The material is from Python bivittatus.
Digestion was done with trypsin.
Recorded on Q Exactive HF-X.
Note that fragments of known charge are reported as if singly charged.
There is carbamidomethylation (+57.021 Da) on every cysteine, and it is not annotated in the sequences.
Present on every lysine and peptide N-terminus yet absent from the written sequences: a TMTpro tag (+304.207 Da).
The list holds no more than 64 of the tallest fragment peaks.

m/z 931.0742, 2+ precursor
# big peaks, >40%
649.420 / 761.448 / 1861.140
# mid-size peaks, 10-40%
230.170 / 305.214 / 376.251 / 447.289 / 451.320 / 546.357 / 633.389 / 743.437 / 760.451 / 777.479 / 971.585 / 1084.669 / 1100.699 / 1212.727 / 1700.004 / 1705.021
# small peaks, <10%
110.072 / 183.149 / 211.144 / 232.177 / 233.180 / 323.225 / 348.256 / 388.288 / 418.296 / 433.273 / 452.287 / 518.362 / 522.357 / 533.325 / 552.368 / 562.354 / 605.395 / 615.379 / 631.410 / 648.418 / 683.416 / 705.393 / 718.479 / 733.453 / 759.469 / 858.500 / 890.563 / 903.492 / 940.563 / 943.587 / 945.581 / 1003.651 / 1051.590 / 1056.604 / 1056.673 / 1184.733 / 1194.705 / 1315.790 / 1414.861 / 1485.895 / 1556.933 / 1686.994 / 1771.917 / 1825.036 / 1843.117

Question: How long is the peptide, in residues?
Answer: 12 residues.

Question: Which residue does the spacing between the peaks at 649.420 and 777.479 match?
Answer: The gap is 128.059, which matches glutamine (Q), residue mass 128.059.

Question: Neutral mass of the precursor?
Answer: With 1.00728 as the proton mass, (m/z − 1.00728) × 2 = 1860.134 Da.

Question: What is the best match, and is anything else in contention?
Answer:
  AAVSQPLLQPTK (0.99)

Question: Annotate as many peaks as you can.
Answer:
183.149: internal PL-CO
211.144: internal PL
305.214: tag ion
348.256: a1+
376.251: b1+
447.289: b2+
451.320: y1+
452.287: internal QPLL
518.362: a3+
546.357: b3+
552.368: y2+
605.395: a4+
615.379: b4-H2O+
631.410: y3-H2O+
633.389: b4+
649.420: y3+
733.453: a5+
759.469: y4-H2O+
760.451: y4-NH3+
761.448: b5+
777.479: y4+
858.500: b6+
890.563: y5+
943.587: a7+
971.585: b7+
1003.651: y6+
1056.673: a8+
1084.669: b8+
1100.699: y7+
1184.733: a9+
1212.727: b9+
1315.790: y9+
1414.861: y10+
1485.895: y11+
1861.140: precursor+

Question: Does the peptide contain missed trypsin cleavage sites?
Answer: No missed cleavages.